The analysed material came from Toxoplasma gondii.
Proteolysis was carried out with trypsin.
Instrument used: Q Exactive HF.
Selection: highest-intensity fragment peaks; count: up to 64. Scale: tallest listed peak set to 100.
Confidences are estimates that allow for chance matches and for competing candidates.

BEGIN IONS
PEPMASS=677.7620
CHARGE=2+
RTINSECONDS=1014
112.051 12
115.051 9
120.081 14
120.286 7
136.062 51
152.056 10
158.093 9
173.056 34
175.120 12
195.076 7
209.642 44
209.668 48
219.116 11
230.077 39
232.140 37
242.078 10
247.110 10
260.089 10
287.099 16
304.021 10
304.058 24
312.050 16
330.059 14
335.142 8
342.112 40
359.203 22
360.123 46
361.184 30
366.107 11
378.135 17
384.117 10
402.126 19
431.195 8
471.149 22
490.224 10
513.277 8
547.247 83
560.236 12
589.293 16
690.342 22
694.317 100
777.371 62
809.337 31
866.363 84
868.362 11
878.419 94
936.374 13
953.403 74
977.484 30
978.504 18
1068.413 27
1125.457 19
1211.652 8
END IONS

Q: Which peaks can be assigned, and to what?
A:
* 115.051 = int. GG
* 120.081 = immonium F
* 158.093 = y1-NH3
* 173.056 = b2
* 175.120 = y1
* 230.077 = b3
* 232.140 = y2
* 242.078 = int. GDS-H2O
* 260.089 = int. GDS
* 287.099 = b4
* 361.184 = y3
* 384.117 = b5-H2O
* 402.126 = b5
* 471.149 = b6-H2O
* 490.224 = y4
* 547.247 = y5
* 694.317 = y6
* 809.337 = y7
* 866.363 = y8
* 936.374 = y9-NH3
* 953.403 = y9
* 1068.413 = y10
* 1125.457 = y11

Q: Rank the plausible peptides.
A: DGGGDSGDFGEEGR
Certainty: high
Other candidates: none close

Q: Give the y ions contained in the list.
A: y1, y2, y3, y4, y5, y6, y7, y8, y9, y10 and y11.

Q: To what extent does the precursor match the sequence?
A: Error in ppm: +1.9 (calculated m/z 677.7607).

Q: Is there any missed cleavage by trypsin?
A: None.